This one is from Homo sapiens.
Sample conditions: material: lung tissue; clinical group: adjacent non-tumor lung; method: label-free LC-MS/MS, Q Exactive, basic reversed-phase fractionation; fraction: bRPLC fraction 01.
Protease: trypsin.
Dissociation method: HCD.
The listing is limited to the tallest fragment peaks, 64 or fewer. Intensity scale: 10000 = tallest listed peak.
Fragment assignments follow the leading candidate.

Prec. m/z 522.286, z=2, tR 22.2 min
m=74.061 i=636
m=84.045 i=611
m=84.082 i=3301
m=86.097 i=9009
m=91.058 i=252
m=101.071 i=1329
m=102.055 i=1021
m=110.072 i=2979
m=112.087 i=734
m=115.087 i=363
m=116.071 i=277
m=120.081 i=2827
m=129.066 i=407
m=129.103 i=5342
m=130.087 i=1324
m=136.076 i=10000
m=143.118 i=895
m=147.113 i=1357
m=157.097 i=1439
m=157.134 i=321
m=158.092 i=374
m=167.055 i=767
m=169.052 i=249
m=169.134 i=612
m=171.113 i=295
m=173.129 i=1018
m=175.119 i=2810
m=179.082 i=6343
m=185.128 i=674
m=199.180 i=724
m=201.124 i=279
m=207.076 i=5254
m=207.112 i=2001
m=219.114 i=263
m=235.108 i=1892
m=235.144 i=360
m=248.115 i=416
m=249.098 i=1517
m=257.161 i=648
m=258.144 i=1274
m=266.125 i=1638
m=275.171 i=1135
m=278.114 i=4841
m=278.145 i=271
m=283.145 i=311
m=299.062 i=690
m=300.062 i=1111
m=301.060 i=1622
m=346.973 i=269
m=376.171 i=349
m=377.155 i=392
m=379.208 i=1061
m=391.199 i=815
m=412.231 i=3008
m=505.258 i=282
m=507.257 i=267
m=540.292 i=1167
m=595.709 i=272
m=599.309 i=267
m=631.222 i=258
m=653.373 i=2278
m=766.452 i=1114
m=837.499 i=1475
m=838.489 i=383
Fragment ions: 147.113 y1; 275.171 y2; 412.231 y3; 540.292 y4; 653.373 y5; 766.452 y6; 837.499 y7; 207.076 b1; 278.114 b2; 391.199 b3; 129.103 y1-H2O; 130.087 y1-NH3; 257.161 y2-H2O; 258.144 y2-NH3; 179.082 a1; 157.134 internal AL-CO; 185.128 internal AL; 266.125 internal QH; 379.208 internal IQH; 84.045 Q-NH3 immonium; 84.082 K-NH3 immonium; 86.097 L/I immonium; 101.071 Q immonium; 110.072 H immonium; 136.076 Y immonium
Best hit: (+43.01)-YALIQHQK
P(correct): 99%
PTMs: carbamylation on the N-terminus
Explained intensity: 70%
Observed mass: 1042.557 Da